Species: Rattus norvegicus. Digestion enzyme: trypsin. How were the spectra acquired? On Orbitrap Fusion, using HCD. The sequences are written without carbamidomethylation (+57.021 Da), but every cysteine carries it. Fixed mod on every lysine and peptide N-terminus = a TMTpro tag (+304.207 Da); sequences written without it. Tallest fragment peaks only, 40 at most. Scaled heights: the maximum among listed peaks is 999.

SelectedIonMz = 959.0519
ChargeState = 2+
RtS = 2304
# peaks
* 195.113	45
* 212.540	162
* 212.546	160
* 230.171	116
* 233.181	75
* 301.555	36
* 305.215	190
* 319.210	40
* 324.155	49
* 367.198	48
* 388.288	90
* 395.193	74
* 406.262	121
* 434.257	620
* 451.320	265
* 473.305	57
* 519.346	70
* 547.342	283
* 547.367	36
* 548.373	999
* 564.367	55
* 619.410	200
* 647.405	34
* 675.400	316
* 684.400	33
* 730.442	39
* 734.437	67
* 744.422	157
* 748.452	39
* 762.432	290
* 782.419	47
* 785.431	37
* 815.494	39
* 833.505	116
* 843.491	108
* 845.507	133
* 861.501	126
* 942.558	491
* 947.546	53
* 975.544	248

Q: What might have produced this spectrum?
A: ELQSVNPPEAPK (0.99)

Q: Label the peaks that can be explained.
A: 195.113 is int. PP, 305.215 is intact tag, 324.155 is int. PPE, 395.193 is int. PPEA, 406.262 is a1, 434.257 is b1, 451.320 is y1, 519.346 is a2, 547.342 is b2, 548.373 is y2, 619.410 is y3, 647.405 is a3, 675.400 is b3, 730.442 is y4-H2O, 734.437 is a4, 744.422 is b4-H2O, 748.452 is y4, 762.432 is b4, 833.505 is a5, 843.491 is b5-H2O, 845.507 is y5, 861.501 is b5, 942.558 is y6, 947.546 is a6, 975.544 is b6

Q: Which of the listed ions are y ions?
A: y1, y2, y3, y4, y5 and y6.